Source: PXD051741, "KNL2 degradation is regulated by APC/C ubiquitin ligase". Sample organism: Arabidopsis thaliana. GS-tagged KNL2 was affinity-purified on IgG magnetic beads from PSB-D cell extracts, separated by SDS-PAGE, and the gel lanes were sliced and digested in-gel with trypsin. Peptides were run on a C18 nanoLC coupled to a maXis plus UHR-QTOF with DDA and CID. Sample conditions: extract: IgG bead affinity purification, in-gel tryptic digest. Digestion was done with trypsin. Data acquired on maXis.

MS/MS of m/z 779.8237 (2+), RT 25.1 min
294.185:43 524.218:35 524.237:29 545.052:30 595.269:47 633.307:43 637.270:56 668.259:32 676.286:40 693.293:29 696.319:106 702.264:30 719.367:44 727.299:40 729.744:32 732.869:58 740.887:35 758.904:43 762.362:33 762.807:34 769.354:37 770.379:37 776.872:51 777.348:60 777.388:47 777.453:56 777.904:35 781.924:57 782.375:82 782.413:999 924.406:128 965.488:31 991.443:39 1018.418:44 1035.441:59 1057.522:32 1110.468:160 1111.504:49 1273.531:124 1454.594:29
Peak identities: [(294.185, "y2"), (524.237, "y4"), (595.269, "y5"), (696.319, "y6"), (924.406, "y8"), (1110.468, "y10"), (1273.531, "y11"), (637.270, "y11^2"), (1035.441, "y9-H2O")]
Best hit: NGNYGENNTADDFK
Probability correct: 99%
Chemical formula: C64H91N19O27 | Calculated monoisotopic mass: 1557.6332 Da | Error: -0.2 ppm | Intensity explained: 25% | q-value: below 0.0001 | Observed mass: 1557.633 Da